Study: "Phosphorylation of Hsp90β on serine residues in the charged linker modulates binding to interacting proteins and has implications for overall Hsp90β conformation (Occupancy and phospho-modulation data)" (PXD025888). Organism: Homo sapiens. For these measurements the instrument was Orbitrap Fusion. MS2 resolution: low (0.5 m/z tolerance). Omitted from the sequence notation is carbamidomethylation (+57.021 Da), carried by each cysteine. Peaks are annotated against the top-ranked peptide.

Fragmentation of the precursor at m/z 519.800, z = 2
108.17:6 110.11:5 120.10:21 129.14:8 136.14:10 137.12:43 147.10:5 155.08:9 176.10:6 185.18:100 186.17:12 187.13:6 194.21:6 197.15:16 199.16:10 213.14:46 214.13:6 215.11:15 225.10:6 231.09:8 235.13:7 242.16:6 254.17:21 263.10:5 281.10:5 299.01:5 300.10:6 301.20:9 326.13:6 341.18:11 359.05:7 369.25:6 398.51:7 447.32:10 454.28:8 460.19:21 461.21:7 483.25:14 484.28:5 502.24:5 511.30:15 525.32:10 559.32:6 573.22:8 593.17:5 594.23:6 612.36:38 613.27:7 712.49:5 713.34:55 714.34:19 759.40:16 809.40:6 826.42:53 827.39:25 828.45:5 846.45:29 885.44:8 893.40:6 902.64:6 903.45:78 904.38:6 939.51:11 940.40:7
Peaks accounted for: [(155.08, "y1"), (254.17, "y2"), (369.25, "y3"), (483.25, "y4"), (242.16, "y4++"), (612.36, "y5"), (713.34, "y6"), (826.42, "y7"), (939.51, "y8"), (213.14, "b2"), (326.13, "b3"), (137.12, "y1-H2O"), (594.23, "y5-H2O"), (809.40, "y7-NH3"), (185.18, "a2"), (484.28, "y4 isotope"), (613.27, "y5 isotope"), (714.34, "y6 isotope"), (827.39, "y7 isotope"), (940.40, "y8 isotope")]
Peptide: VLITENDVK[Label:13C(6)15N(2)] (confidence 0.99)
Modified residues: a heavy SILAC label on K9
Elemental formula: C39[13C]6H79N9[15N]2O16
Calculated monoisotopic mass: 1037.5848 Da
Organism: Homo sapiens